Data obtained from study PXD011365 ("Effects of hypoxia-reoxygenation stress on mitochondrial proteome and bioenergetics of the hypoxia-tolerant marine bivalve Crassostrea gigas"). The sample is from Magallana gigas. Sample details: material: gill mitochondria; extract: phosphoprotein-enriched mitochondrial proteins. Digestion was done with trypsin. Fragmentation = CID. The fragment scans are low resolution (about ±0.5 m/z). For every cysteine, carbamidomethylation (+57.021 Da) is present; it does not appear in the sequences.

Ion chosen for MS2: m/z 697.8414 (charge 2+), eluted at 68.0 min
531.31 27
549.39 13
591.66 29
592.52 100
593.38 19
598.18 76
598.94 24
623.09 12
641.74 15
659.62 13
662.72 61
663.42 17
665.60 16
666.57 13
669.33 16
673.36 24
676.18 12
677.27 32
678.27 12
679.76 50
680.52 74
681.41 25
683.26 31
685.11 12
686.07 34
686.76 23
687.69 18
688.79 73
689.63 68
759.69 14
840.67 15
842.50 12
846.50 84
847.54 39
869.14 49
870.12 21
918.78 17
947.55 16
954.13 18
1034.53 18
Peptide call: VNFSTPEMAATAR
Confidence in the match: highly likely
Could also be: none
Elemental formula: C59H95N17O20S
Theoretical neutral mass: 1393.6660 Da
Backbone bonds with an ion: 3 of 12
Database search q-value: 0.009
Precursor neutral mass: 1393.668 Da
Matched peaks: b5-H2O = 531.31, b5 = 549.39, prec-H2O^2+ = 688.79, y8 = 846.50, y8 M+1 = 847.54, y9 = 947.55, y10 = 1034.53